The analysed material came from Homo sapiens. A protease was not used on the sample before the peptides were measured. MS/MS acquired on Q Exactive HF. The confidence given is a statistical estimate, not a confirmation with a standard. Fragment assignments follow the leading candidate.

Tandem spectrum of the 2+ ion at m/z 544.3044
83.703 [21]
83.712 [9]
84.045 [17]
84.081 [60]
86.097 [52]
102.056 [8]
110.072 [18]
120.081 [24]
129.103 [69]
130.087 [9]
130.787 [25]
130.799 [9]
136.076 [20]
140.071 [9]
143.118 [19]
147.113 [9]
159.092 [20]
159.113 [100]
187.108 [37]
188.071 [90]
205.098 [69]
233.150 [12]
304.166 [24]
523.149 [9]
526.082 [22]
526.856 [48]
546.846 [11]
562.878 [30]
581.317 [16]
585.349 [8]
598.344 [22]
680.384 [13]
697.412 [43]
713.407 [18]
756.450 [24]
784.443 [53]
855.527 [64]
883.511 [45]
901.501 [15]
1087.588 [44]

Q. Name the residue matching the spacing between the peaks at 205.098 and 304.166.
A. A gap of 99.068 fits valine (V), residue mass 99.068.

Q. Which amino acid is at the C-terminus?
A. Tryptophan, i.e. W.

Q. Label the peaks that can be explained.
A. 205.10 [y1 +W], 304.17 [y2 +V], 901.50 [y7], 187.11 [b2 +SV], 585.35 [b5 +KRN], 713.41 [b6 +Q], 784.44 [b7 +A], 883.51 [b8 +V], 159.11 [a2], 756.45 [a7], 84.05 [imm. Q-NH3], 84.08 [imm. K-NH3], 159.09 [imm. W]

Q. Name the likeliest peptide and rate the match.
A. SVKRNQAVW 0.99

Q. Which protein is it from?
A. NF-X1-type zinc finger protein NFXL1 (NFXL1, Q6ZNB6), residues 166 to 174.

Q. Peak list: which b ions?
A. b2, b5, b6, b7 and b8.

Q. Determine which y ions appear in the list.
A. y1, y2 and y7.